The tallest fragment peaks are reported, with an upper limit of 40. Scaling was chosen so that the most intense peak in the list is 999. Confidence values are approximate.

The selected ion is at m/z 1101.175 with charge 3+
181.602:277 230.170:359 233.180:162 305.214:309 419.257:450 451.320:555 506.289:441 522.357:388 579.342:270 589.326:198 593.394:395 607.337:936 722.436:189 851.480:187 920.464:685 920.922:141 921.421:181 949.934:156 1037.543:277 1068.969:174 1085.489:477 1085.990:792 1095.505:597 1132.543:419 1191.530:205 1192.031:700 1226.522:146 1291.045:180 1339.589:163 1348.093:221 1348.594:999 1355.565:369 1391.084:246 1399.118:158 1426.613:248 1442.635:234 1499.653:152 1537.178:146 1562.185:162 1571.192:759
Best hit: [+304.2071]-NSTPSEPDSGQGPPAEEEEGEEEAAK[+304.2071] + a sodium ion in place of a proton (+21.982 Da) (site open), weak, 40%; else other, weak, 60%
Annotation: 305.214: tag ion, 419.257: b1, 451.320: y1, 506.289: b2, 522.357: y2, 579.342: a3, 589.326: b3-H2O, 593.394: y3, 607.337: b3, 722.436: y4, 851.480: y5, 920.464: b6, 920.922: y14²⁺, 921.421: y14²⁺ M+1, 1037.543: y7, 1085.489: y18²⁺, 1085.990: y18²⁺ M+1, 1095.505: prec-NH3³⁺, 1132.543: b8, 1191.530: y20²⁺, 1291.045: y22-NH3²⁺, 1339.589: y23-NH3²⁺, 1348.093: y23²⁺

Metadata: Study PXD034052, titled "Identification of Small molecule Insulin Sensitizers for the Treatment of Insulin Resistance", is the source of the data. Sample organism: Mus musculus. Experimental condition: multiplex: pooled TMTpro-16plex channels of mixed experimental conditions. Proteins were digested with trypsin. Spectra were acquired by HCD fragmentation; the instrument was Orbitrap Eclipse.